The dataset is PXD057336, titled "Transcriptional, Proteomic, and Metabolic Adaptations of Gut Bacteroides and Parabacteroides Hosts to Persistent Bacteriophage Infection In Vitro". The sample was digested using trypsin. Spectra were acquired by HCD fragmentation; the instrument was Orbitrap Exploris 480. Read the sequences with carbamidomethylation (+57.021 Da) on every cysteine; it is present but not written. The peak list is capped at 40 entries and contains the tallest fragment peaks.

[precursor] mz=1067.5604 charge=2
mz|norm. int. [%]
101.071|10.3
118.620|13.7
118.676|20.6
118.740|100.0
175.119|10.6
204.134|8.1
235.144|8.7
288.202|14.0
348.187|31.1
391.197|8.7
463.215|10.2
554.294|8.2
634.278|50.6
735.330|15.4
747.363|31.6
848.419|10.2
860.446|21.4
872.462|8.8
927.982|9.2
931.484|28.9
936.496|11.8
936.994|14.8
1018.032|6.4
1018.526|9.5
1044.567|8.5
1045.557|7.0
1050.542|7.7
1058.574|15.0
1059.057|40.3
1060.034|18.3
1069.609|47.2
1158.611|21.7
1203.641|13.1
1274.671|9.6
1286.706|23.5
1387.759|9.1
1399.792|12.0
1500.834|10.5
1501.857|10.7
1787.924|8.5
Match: VYQTNEIKNIALLGNDGSGK (near certain)
Modified residues: none | Formula: C92H152N26O32 | Calculated mass: 2133.1066 Da | Explained intensity: 56%
Ions assigned: [(101.071, "imm. Q"), (204.134, "y2"), (235.144, "a2"), (348.187, "y4"), (391.197, "b3"), (463.215, "y5"), (634.278, "y7"), (735.330, "b6"), (747.363, "y8"), (848.419, "b7"), (860.446, "y9"), (872.462, "y17^2"), (927.982, "y18-17^2"), (931.484, "y10"), (936.496, "y18^2"), (936.994, "y18^2+i"), (1018.032, "y19^2"), (1018.526, "y19^2+i"), (1044.567, "y11"), (1158.611, "y12"), (1203.641, "b10"), (1274.671, "b11"), (1286.706, "y13"), (1387.759, "b12"), (1399.792, "y14"), (1500.834, "b13")]